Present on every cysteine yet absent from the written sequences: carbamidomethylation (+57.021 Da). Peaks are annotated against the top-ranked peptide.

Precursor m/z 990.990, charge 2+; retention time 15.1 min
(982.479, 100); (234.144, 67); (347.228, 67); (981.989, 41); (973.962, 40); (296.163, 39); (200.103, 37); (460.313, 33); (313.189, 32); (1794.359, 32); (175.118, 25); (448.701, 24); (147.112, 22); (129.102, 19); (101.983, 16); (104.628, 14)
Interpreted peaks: y1 147.11; y2 234.14; y3 347.23; y4 460.31; b2 200.10; b3 313.19; y1-H2O 129.10; b3-NH3 296.16; precursor-H2O++ 981.99; precursor-NH3++ 982.48
Match: QALGENESNQHNQAILSK (confidence 0.90)
Elemental formula: C81H133N27O31; Calculated monoisotopic mass: 1979.9661 Da; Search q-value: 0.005; Source protein: Nuclear pore complex protein Nup160 (XELAEV_18021930mg, A0A974HN51); Protein positions: 1389-1406; Residues the ladder does not order: Q1-A2, G4-A14

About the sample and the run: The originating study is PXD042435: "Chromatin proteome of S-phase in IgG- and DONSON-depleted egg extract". Derived from Xenopus laevis. The protease here was trypsin. What were the spectra measured on? Orbitrap Fusion Lumos.